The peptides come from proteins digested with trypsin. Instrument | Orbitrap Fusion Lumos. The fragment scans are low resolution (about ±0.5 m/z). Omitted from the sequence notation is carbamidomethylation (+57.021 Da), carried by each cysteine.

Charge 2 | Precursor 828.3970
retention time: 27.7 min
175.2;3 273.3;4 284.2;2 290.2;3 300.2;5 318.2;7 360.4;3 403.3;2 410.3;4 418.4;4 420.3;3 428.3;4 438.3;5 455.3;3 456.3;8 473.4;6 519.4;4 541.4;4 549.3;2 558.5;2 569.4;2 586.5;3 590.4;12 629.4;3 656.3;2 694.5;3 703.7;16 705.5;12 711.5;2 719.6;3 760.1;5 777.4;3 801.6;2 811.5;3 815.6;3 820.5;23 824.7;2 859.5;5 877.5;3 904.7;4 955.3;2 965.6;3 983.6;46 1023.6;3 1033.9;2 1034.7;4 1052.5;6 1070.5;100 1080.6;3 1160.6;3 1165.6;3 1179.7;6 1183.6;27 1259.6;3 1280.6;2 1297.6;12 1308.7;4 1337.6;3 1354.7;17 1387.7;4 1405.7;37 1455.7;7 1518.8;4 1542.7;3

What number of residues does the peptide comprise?
The peptide has 16 residues.

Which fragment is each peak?
175.2 (y1), 418.4 (y4), 519.4 (y5), 590.4 (y6), 705.5 (y7), 820.5 (y8), 983.6 (y9), 1070.5 (y10), 1183.6 (y11), 1297.6 (y12), 1354.7 (y13), 1455.7 (y14), 1542.7 (y15), 473.4 (b5), 586.5 (b6), 965.6 (y9-H2O), 1052.5 (y10-H2O), 1165.6 (y11-H2O), 1280.6 (y12-NH3), 1337.6 (y13-NH3), 284.2 (b3-H2O), 455.3 (b5-H2O), 456.3 (b5-NH3), 569.4 (b6-NH3), 656.3 (b7-NH3), 558.5 (a6)

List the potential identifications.
LSTGNLSYDDATATAR [99%]

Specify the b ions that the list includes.
b5 and b6.

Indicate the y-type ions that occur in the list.
y1, y4, y5, y6, y7, y8, y9, y10, y11, y12, y13, y14 and y15.

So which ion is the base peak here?
m/z 1070.5: y10, the last 10 residues (SYDDATATAR), charge 1+.